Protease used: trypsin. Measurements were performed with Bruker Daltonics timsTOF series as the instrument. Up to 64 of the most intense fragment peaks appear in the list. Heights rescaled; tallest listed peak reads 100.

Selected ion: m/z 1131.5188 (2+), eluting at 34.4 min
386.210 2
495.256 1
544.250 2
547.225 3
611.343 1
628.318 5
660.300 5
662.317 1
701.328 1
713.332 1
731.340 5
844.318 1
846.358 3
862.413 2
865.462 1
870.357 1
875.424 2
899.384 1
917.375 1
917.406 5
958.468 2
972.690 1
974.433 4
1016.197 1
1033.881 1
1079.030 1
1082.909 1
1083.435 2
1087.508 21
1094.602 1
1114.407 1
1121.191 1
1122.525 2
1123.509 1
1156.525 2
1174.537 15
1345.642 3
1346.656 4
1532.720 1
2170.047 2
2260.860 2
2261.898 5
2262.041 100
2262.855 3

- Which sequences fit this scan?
  1) SMEQAIADAGLSPEAYQNNPR (99%)

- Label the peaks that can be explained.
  {"y3": 386.210, "b5": 547.225, "y5": 628.318, "b6": 660.300, "b7-H2O": 713.332, "b7": 731.340, "b8": 846.358, "y7": 862.413, "b9-H2O": 899.384, "b9": 917.406, "b10": 974.433, "b11": 1087.508, "parent-H2O(2+)": 1122.525, "b12-H2O": 1156.525, "b12": 1174.537, "y12": 1345.642, "y12 13C": 1346.656, "parent": 2262.041}